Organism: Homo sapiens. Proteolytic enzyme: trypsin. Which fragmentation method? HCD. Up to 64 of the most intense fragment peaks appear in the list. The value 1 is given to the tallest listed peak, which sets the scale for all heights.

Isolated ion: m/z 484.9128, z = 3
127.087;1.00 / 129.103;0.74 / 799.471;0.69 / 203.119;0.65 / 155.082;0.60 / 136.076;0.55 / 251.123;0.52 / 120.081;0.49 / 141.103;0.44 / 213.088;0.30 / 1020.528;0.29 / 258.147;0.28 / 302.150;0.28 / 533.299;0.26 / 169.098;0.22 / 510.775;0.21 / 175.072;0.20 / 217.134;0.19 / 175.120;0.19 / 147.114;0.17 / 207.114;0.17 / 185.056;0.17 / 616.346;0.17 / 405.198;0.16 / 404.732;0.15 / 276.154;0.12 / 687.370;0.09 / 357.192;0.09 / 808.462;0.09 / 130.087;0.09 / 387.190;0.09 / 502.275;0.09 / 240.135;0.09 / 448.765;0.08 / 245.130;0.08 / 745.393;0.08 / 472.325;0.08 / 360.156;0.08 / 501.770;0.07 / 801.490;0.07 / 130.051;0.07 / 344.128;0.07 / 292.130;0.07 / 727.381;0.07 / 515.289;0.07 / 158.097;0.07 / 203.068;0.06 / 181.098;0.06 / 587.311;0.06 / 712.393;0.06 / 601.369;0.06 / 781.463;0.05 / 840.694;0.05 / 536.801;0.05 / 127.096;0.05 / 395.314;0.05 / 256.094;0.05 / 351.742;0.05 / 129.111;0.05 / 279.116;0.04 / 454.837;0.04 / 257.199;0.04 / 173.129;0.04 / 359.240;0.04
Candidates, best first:
1) GPFMPDFKKEEK (confidence 0.99)
Mods: none; Molecular formula: C67H101N15O19S; Monoisotopic mass: 1451.7119 Da; From protein: UDP-glucuronosyltransferase 3A2 (UGT3A2, Q3SY77); Location: 61-72; Organism: Homo sapiens; Precursor neutral mass: 1451.717 Da; Stretches of unproven order: G1-P2, P5-D6, F7-K8
Annotation:
120.081  immonium F
127.087  a_2
129.103  y_1-H2O
130.087  y_1-NH3
147.114  y_1
155.082  b_2
258.147  y_2-H2O
276.154  y_2
302.150  b_3
344.128  int(MPD)
360.156  int(PDF)
387.190  y_3-H2O
404.732  y_6^2+
405.198  y_3
501.770  y_8-H2O^2+
502.275  y_8-H2O^2+ isotope
510.775  y_8^2+
515.289  y_4-H2O
533.299  y_4
616.346  int(PDFKK)
745.393  int(PDFKKE)
808.462  y_6
1020.528  y_8